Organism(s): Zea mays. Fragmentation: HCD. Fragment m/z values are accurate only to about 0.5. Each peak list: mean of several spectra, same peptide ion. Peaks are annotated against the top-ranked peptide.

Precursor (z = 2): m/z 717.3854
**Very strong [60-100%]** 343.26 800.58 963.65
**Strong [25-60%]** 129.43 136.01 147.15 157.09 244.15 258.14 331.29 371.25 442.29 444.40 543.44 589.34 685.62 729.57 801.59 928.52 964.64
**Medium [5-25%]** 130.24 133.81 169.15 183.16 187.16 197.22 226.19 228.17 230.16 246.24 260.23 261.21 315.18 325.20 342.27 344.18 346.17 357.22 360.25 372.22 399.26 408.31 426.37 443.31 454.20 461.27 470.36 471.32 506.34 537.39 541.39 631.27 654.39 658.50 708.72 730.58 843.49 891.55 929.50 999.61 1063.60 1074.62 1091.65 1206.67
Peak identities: 147.15 (y1 +K), 260.23 (y2 +L), 331.29 (y3 +A), 444.40 (y4 +I), 543.44 (y5 +V), 658.50 (y6 +D), 729.57 (y7 +A), 800.58 (y8 +A), 963.65 (y9 +Y), 1091.65 (y10 +Q), 1206.67 (y11 +D), 157.09 (b2 +VG), 228.17 (b3 +A), 343.26 (b4 +D), 471.32 (b5 +Q), 891.55 (b9), 426.37 (y4-H2O), 1074.62 (y10-NH3), 325.20 (b4-H2O), 454.20 (b5-NH3), 315.18 (a4), 708.72 (p-H2O^2), 136.01 (imm Y), 730.58 (y7 isotope), 801.59 (y8 isotope), 964.64 (y9 isotope)
Likeliest peptide: VGADQYAADVIALK (very high)
Modified residues: none
Formula: C64H104N16O21
Intensity explained: 54%
Bonds covered: 12 of 13